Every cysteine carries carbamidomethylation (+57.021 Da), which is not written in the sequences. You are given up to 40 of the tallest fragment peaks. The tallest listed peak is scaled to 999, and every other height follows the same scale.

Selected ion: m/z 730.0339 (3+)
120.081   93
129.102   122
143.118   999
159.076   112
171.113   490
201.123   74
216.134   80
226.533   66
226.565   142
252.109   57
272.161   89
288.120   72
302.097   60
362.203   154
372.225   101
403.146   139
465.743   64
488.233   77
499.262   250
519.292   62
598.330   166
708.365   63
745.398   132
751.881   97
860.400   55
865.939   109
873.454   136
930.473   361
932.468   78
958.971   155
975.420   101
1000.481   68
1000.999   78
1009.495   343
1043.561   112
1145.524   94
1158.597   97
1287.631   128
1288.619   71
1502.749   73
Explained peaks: y3 (362.203), y4 (499.262), y5 (598.330), y6 (745.398), y8 (873.454), y9 (930.473), y9^2 (465.743), y10 (1043.561), y11 (1158.597), y12 (1287.631), y13^2 (708.365), y14 (1502.749), y14^2 (751.881), y16^2 (865.939), y18^2 (958.971), y19^2 (1009.495), b2 (171.113), b3 (272.161), b11 (1145.524), y1-H2O (129.102), y19-H2O^2 (1000.481), a2 (143.118), internal TG (159.076), internal VT (201.123), internal SK (216.134), internal HN (252.109), internal TGE (288.120), internal GED (302.097), internal TGED (403.146), immonium F (120.081)
Best candidate: AVTGEDISKEDLGGAFVHNTK
Probability correct: 99%
Modified residues: none
Mass error: -0.4 ppm
Explained intensity: 86%
Bonds covered: 14 of 20
Protein's organism: Fervidobacterium changbaicum
Order not fixed by the main ion series: A1-V2, G4-E5, D6-I7, G14-A15, N19-K21

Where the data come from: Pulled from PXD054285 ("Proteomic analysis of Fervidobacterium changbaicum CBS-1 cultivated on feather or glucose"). The sample derives from Fervidobacterium changbaicum. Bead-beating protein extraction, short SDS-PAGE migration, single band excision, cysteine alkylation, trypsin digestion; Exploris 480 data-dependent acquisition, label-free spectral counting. Sample details: strain: CBS-1; genome: CP026721. The enzyme used for digestion was trypsin. Which instrument? Orbitrap Exploris 480.